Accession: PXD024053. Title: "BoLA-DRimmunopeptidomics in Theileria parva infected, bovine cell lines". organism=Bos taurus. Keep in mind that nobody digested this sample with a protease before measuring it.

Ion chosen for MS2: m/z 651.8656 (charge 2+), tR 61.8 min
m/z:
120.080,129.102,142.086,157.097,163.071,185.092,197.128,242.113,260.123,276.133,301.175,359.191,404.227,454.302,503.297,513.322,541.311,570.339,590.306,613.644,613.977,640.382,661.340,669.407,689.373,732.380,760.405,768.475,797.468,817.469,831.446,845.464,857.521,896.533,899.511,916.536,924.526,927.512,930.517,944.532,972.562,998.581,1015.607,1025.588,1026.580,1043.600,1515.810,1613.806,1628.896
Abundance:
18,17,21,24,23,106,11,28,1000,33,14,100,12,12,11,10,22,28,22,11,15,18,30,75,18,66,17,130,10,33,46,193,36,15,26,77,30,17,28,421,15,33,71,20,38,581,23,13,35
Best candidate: FQKWAALVVPSG (prob. 99%)
Mods: none
Intensity explained: 80%
Cleavages seen: 9 of 11
Labelled peaks:
163.071 y2
260.123 y3
359.191 y4
276.133 b2
404.227 b3
590.306 b4
661.340 b5
732.380 b6
845.464 b7
944.532 b8
1043.600 b9
242.113 y3-H2O
927.512 b8-NH3
1025.588 b9-H2O
1026.580 b9-NH3
817.469 a7
916.536 a8
1015.607 a9
157.097 internal PS-CO
185.092 internal PS
197.128 internal VP
120.080 imm(F)